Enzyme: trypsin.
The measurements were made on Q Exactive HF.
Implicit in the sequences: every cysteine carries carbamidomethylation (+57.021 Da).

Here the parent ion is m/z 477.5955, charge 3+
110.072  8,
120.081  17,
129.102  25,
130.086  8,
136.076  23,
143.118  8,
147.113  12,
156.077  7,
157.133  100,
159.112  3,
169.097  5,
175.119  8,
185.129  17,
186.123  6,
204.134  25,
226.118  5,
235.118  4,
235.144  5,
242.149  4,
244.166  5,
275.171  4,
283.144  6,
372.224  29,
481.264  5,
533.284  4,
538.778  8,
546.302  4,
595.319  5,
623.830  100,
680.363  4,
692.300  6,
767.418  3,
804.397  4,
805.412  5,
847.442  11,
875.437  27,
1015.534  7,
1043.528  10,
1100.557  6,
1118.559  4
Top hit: AIGIDRFGASAPAGK - 99%
Modifications: none | Calculated monoisotopic mass: 1429.7678 Da | Cleavages seen: 9 of 14 | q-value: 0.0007 | Precursor neutral mass: 1429.765 Da
Fragment assignments: 147.113: y1 | 204.134: y2 | 275.171: y3 | 372.224: y4 | 805.412: y9 | 481.264: y10++ | 538.778: y11++ | 595.319: y12++ | 623.830: y13++ | 185.129: b2 | 242.149: b3 | 129.102: y1-H2O | 130.086: y1-NH3 | 186.123: y2-H2O | 157.133: a2 | 169.097: int. AP | 226.118: int. PAG | 120.081: F immonium